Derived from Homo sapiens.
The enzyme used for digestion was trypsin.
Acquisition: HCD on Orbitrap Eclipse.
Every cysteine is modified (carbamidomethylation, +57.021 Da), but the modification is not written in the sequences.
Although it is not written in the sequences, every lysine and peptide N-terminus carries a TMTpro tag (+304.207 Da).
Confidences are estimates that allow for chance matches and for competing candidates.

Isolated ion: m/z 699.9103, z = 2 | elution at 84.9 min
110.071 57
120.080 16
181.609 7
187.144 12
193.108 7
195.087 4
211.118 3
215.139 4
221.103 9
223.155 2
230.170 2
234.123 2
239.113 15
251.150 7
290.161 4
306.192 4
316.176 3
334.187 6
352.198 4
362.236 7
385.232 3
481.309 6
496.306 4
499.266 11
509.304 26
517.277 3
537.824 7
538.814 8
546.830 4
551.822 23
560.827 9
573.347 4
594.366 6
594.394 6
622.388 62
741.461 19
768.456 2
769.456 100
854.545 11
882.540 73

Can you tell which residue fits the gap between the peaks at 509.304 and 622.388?
The residue mass of leucine or isoleucine (L/I) is 113.084, which matches the gap of 113.084.

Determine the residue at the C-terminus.
F (phenylalanine).

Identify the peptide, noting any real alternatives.
GFLFLHTLF
Chance of being right: 0.99
Alternative assignments: none

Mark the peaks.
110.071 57 H immonium
120.080 16 F immonium
181.609 7 n/a
187.144 12 TL-28 internal
193.108 7 n/a
195.087 4 n/a
211.118 3 HT-28 internal
215.139 4 TL internal
221.103 9 HT-18 internal
223.155 2 LH-28 internal
230.170 2 n/a
234.123 2 n/a
239.113 15 HT internal
251.150 7 LH internal
290.161 4 n/a
306.192 4 n/a
316.176 3 n/a
334.187 6 LHT-18 internal
352.198 4 LHT internal
362.236 7 b1
385.232 3 n/a
481.309 6 a2
496.306 4 n/a
499.266 11 y4-18
509.304 26 b2
517.277 3 y4
537.824 7 n/a
538.814 8 n/a
546.830 4 n/a
551.822 23 b7-18^2
560.827 9 b7^2
573.347 4 n/a
594.366 6 n/a
594.394 6 a3
622.388 62 b3
741.461 19 a4
768.456 2 n/a
769.456 100 b4
854.545 11 a5
882.540 73 b5

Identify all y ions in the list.
y4.

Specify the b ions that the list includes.
b1, b2, b3, b4, b5 and b7.

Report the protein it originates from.
Mitochondrial Rho GTPase 1 (RHOT1, Q8IXI2), residues 250 to 258.